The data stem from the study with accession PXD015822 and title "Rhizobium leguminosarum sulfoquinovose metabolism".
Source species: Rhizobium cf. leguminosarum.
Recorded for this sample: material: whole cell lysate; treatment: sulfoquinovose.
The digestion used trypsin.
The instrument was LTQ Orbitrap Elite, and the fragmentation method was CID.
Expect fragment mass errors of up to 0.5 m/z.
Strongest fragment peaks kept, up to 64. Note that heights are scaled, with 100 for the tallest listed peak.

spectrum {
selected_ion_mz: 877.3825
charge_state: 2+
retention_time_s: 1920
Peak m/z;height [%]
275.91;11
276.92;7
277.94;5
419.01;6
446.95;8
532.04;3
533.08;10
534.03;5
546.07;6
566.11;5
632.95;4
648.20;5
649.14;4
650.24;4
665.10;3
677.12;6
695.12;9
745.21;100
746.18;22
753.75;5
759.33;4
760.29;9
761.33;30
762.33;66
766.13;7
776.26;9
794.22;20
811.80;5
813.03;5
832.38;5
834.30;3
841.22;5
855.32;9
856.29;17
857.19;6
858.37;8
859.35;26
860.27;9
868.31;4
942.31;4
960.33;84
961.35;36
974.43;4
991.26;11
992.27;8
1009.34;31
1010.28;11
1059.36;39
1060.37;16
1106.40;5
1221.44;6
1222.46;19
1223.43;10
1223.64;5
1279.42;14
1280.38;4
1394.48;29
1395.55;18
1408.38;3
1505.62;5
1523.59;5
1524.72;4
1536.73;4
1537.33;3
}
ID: MVEN(deam)GYVSQPDGEEAK [98%]
PTMs: deamidation on N4
Calculated mass: 1752.7512 Da
Mass error: -0.5 ppm
Cleavages seen: 10 of 15
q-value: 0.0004
Precursor neutral mass: 1752.750 Da
Stretches of unproven order: S8-Q9, G12-K16
Annotation: 446.95 is a4, 532.04 is b5, 533.08 is y5, 648.20 is y6, 677.12 is b6-H2O, 695.12 is b6, 745.21 is y7, 746.18 is y7+i, 762.33 is y14^2, 776.26 is b7-H2O, 794.22 is b7, 811.80 is y15^2, 855.32 is y8-H2O, 856.29 is y8-NH3, 857.19 is y8-NH3+i, 868.31 is parent-H2O^2, 942.31 is y9-H2O, 960.33 is y9, 961.35 is y9+i, 991.26 is b9-H2O, 1009.34 is b9, 1010.28 is b9+i, 1059.36 is y10, 1060.37 is y10+i, 1106.40 is b10, 1221.44 is b11, 1222.46 is y11, 1223.43 is y11+i, 1279.42 is y12, 1280.38 is y12+i, 1394.48 is y13, 1395.55 is y13+i, 1505.62 is y14-H2O, 1523.59 is y14, 1524.72 is y14+i